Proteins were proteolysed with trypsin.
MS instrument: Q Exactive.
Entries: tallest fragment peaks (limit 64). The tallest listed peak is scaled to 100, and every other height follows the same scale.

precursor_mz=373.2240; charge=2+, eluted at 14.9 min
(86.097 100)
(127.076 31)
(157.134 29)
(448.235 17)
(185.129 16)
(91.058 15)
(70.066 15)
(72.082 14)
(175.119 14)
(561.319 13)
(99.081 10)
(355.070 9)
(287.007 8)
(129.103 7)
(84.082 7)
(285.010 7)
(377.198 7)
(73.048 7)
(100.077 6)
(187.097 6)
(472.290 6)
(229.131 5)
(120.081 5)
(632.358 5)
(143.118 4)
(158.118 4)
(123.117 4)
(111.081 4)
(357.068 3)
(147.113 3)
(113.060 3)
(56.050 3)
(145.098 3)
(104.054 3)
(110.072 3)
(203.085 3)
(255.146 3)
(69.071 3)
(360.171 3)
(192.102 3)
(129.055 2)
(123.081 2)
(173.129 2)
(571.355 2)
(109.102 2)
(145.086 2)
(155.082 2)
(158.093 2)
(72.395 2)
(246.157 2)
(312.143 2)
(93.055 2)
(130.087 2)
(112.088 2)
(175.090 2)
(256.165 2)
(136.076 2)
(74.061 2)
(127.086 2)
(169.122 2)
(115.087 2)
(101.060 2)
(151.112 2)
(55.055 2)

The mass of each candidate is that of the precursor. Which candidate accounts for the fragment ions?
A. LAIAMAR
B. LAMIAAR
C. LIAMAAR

LAIAMAR, candidate A. Matched b and y ions: 7 for A, 5 for B and 4 for C.

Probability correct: 0.99
Fragment ions: 86.097 is imm L/I, 104.054 is imm M, 112.088 is imm R-NH3, 157.134 is a2, 158.093 is y1-NH3, 175.090 is internal-AM-CO, 175.119 is y1, 185.129 is b2, 203.085 is internal-AM, 229.131 is y2-NH3, 246.157 is y2, 256.165 is internal-AIA, 360.171 is y3-NH3, 377.198 is y3, 448.235 is y4, 561.319 is y5, 632.358 is y6